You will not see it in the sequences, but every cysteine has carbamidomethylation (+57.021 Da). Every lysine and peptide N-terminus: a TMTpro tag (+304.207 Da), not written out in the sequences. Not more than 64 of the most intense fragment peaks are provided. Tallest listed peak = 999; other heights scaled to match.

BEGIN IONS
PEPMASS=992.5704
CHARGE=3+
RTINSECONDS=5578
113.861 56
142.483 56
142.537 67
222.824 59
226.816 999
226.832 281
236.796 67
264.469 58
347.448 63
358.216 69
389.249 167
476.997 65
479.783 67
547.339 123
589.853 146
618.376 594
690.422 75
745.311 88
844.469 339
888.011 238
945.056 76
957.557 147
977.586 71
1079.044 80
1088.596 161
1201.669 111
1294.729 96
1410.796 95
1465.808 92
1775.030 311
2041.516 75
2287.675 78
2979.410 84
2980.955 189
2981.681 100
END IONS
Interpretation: T(+27.99)LAPEIMIPLVATDKELDTLR
Confidence: toss-up, 40%
Labelled peaks:
- 358.216: internal IMI
- 389.249: y3+
- 547.339: b2+
- 589.853: y7++
- 618.376: b3+
- 844.469: b5+
- 888.011: y13++
- 957.557: b6+
- 1088.596: b7+
- 1201.669: b8+
- 1465.808: y10+
- 1775.030: y13+

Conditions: The digestion used trypsin. Instrument = Orbitrap Fusion Lumos.